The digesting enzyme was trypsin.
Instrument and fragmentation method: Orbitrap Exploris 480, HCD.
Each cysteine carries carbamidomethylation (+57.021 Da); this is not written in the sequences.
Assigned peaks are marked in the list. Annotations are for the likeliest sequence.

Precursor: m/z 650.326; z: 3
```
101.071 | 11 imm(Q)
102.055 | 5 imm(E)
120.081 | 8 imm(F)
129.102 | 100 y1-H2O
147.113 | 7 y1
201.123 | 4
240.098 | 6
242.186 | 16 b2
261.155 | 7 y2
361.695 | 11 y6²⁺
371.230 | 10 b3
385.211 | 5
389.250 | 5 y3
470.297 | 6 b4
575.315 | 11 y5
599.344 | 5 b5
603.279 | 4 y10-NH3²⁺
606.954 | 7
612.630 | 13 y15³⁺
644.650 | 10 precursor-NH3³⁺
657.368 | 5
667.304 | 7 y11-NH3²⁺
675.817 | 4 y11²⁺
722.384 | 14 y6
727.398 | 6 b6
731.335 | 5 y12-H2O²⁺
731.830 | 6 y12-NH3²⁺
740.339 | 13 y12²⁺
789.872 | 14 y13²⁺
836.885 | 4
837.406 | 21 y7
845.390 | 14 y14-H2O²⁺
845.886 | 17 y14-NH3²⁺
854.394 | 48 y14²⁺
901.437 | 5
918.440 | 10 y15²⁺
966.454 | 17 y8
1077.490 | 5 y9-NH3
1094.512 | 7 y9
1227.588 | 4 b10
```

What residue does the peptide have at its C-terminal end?
Lysine [K].

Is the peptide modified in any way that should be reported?
No reportable modification.

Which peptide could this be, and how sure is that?
LKEVEQQQEDFGEKNK [0.99]